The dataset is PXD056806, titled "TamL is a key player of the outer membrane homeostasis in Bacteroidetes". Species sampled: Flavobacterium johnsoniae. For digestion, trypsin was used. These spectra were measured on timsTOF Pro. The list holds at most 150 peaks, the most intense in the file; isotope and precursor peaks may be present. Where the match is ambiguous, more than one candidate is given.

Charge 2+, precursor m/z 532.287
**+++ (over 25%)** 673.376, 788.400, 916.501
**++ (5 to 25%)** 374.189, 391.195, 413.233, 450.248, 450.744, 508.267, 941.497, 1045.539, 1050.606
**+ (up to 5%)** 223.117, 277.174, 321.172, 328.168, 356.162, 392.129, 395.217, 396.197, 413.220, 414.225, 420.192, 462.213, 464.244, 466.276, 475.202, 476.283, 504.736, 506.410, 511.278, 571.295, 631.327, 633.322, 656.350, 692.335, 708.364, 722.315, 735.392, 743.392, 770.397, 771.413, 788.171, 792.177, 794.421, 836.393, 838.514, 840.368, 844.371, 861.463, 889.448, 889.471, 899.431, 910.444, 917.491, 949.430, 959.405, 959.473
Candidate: FKDFLTHR
How sure: 0.98
Modifications: none | Calculated mass: 1062.5611 Da | Explained intensity: 52% | Protein's organism: Flavobacterium johnsoniae
Peak labels:
* 391.195 = b3
* 395.217 = y3-H2O
* 396.197 = y3-NH3
* 413.220 = y3
* 450.248 = y7-NH3²⁺
* 656.350 = y5-NH3
* 673.376 = y5
* 770.397 = y6-H2O
* 788.400 = y6
* 889.448 = b7
* 916.501 = y7